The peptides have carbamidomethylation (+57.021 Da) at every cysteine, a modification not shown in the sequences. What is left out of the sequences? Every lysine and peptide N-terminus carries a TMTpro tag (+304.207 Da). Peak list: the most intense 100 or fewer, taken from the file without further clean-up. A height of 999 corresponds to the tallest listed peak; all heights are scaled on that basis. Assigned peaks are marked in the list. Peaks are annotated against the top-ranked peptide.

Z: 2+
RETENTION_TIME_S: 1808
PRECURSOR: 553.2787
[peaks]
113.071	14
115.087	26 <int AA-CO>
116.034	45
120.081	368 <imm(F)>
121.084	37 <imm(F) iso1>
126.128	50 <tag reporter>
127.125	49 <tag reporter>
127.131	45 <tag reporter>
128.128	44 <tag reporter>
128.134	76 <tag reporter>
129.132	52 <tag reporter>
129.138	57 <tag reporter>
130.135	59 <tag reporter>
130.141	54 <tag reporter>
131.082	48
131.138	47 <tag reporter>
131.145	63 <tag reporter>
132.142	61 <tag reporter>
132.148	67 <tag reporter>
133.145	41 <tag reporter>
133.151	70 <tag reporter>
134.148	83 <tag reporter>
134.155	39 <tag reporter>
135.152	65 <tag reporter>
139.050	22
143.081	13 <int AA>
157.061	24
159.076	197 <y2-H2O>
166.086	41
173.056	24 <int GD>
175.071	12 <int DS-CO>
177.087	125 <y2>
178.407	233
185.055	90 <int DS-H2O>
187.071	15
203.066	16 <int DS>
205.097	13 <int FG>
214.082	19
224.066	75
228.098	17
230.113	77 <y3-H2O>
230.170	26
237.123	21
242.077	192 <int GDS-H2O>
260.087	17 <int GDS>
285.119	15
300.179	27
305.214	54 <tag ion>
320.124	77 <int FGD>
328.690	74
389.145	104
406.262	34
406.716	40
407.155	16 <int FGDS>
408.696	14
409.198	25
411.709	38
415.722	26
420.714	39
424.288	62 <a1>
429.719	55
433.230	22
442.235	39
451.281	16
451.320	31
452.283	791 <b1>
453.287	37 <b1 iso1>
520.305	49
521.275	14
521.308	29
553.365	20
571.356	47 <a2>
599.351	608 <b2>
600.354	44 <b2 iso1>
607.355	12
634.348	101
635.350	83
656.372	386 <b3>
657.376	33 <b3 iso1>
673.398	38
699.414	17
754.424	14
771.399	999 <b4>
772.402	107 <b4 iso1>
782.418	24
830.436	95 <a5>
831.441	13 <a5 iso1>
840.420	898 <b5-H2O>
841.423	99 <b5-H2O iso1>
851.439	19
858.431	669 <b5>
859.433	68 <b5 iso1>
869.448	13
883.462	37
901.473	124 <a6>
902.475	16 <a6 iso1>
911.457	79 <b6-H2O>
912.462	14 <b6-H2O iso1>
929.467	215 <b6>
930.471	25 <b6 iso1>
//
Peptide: FFGDSAAS
Estimated confidence: 99%
Mods: only the fixed ones
Molecular formula: C44[13C]7H73N9[15N]2O16
Mass error: +1.5 ppm
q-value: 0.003
Species: Homo sapiens
Order not fixed by the main ion series: A7-S8

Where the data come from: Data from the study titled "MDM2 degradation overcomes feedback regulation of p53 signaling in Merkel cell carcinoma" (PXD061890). organism=Homo sapiens. Protease used: trypsin. Fragmentation by HCD; spectra measured on Orbitrap Fusion Lumos.